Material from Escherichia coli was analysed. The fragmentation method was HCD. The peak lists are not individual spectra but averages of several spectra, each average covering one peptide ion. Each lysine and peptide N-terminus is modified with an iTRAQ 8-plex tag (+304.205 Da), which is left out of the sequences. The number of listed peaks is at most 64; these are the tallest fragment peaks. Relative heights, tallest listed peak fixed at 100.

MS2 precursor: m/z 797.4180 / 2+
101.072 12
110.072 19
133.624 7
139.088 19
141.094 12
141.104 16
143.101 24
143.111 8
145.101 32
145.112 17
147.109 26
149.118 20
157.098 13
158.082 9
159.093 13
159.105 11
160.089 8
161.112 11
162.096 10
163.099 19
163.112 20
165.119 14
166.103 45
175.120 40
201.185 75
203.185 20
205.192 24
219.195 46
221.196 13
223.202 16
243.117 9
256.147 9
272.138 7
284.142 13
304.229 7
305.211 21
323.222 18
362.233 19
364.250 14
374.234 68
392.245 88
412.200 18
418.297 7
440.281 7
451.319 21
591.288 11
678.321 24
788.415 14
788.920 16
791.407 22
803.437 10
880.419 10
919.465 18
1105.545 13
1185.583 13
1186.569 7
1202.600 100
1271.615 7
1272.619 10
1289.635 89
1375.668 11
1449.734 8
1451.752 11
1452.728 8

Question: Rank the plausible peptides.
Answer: SPWQLSSQSNR
Match confidence: 0.99

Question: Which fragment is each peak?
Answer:
1202.600,y(10)
392.245,b(1)
175.120,y(1)
678.321,y(6)
791.407,y(7)
305.211,intact tag
919.465,y(8)
412.200,int(PWQ)
788.920,precursor-H2O(2+)+i
788.415,precursor-H2O(2+)
364.250,a(1)
1185.583,y(10)-NH3
159.093,W immonium
1105.545,y(9)
101.072,Q immonium
591.288,y(5)
803.437,b(4)
1186.569,y(10)-NH3+i
272.138,y(2)-NH3